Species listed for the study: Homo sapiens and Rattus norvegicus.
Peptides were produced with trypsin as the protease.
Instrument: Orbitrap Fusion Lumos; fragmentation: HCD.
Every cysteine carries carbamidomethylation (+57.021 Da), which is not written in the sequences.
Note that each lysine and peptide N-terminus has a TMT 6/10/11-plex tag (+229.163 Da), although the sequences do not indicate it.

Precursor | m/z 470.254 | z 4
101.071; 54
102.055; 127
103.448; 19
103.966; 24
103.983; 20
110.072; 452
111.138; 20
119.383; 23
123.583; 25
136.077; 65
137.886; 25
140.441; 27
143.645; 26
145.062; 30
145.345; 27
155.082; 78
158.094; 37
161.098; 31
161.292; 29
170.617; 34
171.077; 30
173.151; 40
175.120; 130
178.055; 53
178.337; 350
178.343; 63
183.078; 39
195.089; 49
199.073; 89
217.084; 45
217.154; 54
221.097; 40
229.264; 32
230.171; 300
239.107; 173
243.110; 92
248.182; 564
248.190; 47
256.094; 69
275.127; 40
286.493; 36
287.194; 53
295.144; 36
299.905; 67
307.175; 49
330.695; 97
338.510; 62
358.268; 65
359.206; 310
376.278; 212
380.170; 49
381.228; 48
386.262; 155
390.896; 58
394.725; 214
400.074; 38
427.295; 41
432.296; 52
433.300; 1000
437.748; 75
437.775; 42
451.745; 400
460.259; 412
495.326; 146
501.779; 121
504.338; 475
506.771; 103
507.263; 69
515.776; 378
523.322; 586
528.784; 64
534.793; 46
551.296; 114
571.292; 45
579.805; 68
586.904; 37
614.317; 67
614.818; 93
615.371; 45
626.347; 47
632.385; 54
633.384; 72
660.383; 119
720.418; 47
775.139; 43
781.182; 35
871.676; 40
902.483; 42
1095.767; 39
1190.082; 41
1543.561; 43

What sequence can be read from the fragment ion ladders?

Precursor neutral mass is 1876.987 Da (m/z 470.254, charge state 4+).

The y series is read from the C-terminus and starts from water plus a proton (19.018):
y1 376.278: +357.260 = K(+229.16)
y2 433.300: +57.022 = G
y3 504.338: +71.038 = A
y4 633.384: +129.046 = E
y5 720.418: +87.034 = S
The last y ion falls 1157.58 short of MH+, which corresponds to unidentified residues

b series, reading in from the N-terminus, initial value a proton (1.007):
b1 287.194: +286.187 = G with the terminal +229.16
b2 386.262: +99.068 = V
b3 523.322: +137.060 = H
b4 660.383: +137.061 = H
b? 902.483: +242.100 = a gap, perhaps N + Q

From b 902.483, y 720.418 and the neutral mass: 256.10 = a mass that would fit Q + Q

Together the steps give GVHH[242.100 Da][256.10 Da]SEAGK, with each open stretch written as its mass.

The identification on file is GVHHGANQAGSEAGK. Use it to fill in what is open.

242.100 = GAN (calculated 242.102)
256.10 = QAG (calculated 256.117)
The whole peptide comes to 1876.991 Da, against 1876.987 measured.

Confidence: 99%
Assignments: Imm-Q = 101.071 | Imm-E = 102.055 | Imm-H = 110.072 | int GS = 145.062 | int HG = 195.089 | int SE-H2O = 199.073 | int SE = 217.084 | y2^2+ = 217.154 | intact tag = 230.171 | int NQ = 243.110 | int HH = 275.127 | b1 = 287.194 | b4^2+ = 330.695 | a2 = 358.268 | b5^2+ = 359.206 | y1 = 376.278 | int HGAN = 380.170 | b2 = 386.262 | b6^2+ = 394.725 | y2 = 433.300 | b7^2+ = 451.745 | a3 = 495.326 | y3 = 504.338 | b8-H2O^2+ = 506.771 | b8-NH3^2+ = 507.263 | b8^2+ = 515.776 | b3 = 523.322 | b9^2+ = 551.296 | b10-NH3^2+ = 571.292 | b10^2+ = 579.805 | b11-H2O^2+ = 614.317 | b11-H2O^2+ 13C = 614.818 | y4-H2O = 615.371 | a4 = 632.385 | y4 = 633.384 | b4 = 660.383 | y5 = 720.418 | b7 = 902.483